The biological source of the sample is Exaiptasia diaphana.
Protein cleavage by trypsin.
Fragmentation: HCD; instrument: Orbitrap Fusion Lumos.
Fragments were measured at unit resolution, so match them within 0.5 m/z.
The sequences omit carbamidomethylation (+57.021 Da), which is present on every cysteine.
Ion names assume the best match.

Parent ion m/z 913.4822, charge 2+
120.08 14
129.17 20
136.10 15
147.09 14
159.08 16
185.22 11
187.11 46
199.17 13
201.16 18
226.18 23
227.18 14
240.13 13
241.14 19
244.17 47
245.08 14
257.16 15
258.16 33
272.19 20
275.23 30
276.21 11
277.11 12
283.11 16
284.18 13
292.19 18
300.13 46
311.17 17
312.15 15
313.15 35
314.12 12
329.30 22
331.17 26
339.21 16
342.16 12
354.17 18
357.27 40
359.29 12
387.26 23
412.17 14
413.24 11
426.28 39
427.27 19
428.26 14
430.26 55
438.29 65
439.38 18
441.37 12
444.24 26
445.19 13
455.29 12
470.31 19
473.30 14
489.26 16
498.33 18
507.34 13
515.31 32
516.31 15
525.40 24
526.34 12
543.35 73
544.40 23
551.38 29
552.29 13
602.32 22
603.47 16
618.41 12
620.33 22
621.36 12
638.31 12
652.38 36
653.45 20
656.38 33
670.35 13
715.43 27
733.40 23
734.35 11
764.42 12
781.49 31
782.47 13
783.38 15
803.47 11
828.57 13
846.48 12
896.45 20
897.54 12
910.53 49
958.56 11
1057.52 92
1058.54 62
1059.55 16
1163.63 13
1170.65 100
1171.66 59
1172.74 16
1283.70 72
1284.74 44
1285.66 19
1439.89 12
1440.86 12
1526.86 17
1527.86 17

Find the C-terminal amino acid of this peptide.
K, that is, lysine.

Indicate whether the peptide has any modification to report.
No reportable modification.

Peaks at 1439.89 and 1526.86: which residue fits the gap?
For a gap of 86.97, the match is serine (S), with residue mass 87.03.

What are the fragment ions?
{"1170.65": "y9", "1057.52": "y8", "543.35": "b6", "1283.70": "y10", "438.29": "y3", "1058.54": "y8 13C", "1171.66": "y9 13C", "910.53": "y7", "300.13": "b3", "187.11": "b2", "1284.74": "y10 13C", "426.28": "b5-H2O", "652.38": "y5", "258.16": "y2-NH3", "656.38": "b7", "515.31": "a6", "781.49": "y6", "275.23": "y2", "551.38": "y4", "444.24": "b5", "525.40": "b6-H2O", "544.40": "b6 13C", "387.26": "b4", "272.19": "a3", "129.17": "y1-H2O", "653.45": "y5 13C", "439.38": "y3 13C", "1527.86": "y13 13C", "1526.86": "y13", "159.08": "a2", "136.10": "Imm-Y", "257.16": "y2-H2O", "147.09": "y1", "120.08": "Imm-F", "782.47": "y6 13C", "552.29": "y4 13C", "359.29": "a4", "638.31": "b7-H2O", "1439.89": "y12", "1440.86": "y12 13C"}

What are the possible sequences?
DAISGVILFEETLYQK
Confidence: 99%
Alternative assignments: none

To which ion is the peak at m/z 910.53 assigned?
The peak at m/z 910.53 is assigned to y7, which represents the last 7 residues (EETLYQK), charge 1+.

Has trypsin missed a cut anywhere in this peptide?
None.

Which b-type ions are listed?
b2, b3, b4, b5, b6 and b7.